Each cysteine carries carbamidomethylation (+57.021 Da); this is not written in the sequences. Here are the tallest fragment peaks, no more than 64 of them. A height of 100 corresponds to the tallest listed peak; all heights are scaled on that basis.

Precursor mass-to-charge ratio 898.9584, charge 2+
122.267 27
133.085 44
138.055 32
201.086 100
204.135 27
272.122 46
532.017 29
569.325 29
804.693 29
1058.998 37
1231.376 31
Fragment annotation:
  201.086 b2
  204.135 y2
  272.122 b3
Top candidate: AEAFFPNMVNM[Oxidation]LVLGK
Confidence in the match: 0.30
Other contenders: AEAFFPNM[Oxidation]VNMLVLGK - 0.30
Too few site-determining ions to place the modification firmly.
Precursor neutral mass: 1795.902 Da

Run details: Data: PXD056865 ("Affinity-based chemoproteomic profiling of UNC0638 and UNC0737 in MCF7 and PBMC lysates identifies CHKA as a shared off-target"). Taxon: Homo sapiens. Conditions of this sample: strain: peripheral blood mononuclear cells; material: whole cell lysate; extract: affinity pull-down on immobilised UNC0965 (biotinylated UNC0638). The digestion used trypsin. Run on Q Exactive. Charge deconvolution was applied to those fragments whose charge was readable.